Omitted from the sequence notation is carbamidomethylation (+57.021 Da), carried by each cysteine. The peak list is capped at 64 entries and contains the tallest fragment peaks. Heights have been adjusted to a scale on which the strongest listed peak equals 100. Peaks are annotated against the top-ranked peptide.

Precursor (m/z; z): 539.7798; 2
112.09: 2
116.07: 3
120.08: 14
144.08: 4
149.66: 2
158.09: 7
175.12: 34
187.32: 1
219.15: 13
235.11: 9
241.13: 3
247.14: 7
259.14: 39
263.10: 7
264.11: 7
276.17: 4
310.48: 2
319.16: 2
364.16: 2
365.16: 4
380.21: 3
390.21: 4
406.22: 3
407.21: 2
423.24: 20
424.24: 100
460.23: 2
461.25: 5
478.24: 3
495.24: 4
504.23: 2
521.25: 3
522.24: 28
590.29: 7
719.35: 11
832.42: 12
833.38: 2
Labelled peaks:
y1 +R: 175.12
y4 +ASG: 390.21
y5 +A: 461.25
y6 +E: 590.29
y8 +IE: 832.42
b2 +FV: 247.14
y1-NH3: 158.09
a2: 219.15
immonium R-NH3: 112.09
immonium F: 120.08
Hits:
1) FVIEEAASGR (confidence 99%)
Modified residues: none
Formula: C47H75N13O16
Calculated monoisotopic mass: 1077.5455 Da
Precursor error: -0.4 ppm
Bonds covered: 5 of 9
Species: Pseudomonas aeruginosa
Observed mass: 1077.545 Da
Cleavage: one end was not made by the enzyme
Residues whose order the peaks leave open: F1-V2, I3-E4, A7-G9

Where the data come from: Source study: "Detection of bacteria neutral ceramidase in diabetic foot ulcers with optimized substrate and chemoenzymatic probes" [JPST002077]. Source organism: Pseudomonas aeruginosa PAO1. The sample: strain: PAO1. Enzymatic digestion was performed using trypsin.